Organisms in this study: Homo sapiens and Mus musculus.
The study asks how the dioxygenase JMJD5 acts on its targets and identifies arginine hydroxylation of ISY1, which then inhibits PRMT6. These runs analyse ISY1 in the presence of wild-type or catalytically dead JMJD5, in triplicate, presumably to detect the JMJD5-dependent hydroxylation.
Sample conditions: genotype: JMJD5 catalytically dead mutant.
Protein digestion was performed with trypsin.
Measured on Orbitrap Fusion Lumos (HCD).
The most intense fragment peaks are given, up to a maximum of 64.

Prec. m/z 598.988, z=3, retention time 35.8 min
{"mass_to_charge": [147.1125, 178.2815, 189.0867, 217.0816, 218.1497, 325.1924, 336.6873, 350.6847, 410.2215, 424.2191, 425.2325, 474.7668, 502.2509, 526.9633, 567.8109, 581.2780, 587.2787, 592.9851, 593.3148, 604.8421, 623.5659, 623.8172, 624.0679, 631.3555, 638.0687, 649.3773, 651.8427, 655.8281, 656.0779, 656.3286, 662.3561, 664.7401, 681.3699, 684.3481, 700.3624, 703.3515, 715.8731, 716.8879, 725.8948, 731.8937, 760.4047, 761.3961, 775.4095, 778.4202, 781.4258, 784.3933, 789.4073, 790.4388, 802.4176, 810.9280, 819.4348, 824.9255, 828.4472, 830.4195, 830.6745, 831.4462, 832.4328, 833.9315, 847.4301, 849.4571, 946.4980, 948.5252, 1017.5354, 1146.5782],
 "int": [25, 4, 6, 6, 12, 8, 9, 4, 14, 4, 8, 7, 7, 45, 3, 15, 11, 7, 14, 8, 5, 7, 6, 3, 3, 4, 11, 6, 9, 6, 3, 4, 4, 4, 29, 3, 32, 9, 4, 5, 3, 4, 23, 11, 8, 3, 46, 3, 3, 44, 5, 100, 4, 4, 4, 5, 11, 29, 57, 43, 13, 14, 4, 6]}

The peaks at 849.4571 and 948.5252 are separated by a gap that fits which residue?
The spacing of 99.0681 matches valine (V), whose residue mass is 99.0684.

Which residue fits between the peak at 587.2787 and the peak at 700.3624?
The observed gap, 113.0837, agrees with the residue mass of leucine or isoleucine (L/I), 113.0841.

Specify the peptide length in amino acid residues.
Peptide length = 15 residues.

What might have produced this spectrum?
SEVRDLFVAERQFAK
Confidence: 0.99
Other possibilities: none

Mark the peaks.
y_1: 147.1125
a_2: 189.0867
b_2: 217.0816
y_2: 218.1497
y_5^2: 325.1924
b_6^2: 350.6847
b_7^2: 424.2191
y_7^2: 425.2325
y_8^2: 474.7668
y_13^3: 526.9633
b_5: 587.2787
parent-H2O^3: 592.9851
parent-NH3^3: 593.3148
y_10^2: 604.8421
y_5: 649.3773
b_11^2: 651.8427
y_11^2: 662.3561
b_6: 700.3624
b_12^2: 715.8731
y_12-NH3^2: 731.8937
y_6-H2O: 760.4047
y_6-NH3: 761.3961
y_6: 778.4202
y_13-NH3^2: 781.4258
b_13^2: 789.4073
a_7: 819.4348
b_14^2: 824.9255
y_7-H2O: 831.4462
y_7-NH3: 832.4328
b_7: 847.4301
y_7: 849.4571
b_8: 946.4980
y_8: 948.5252
b_9: 1017.5354
b_10: 1146.5782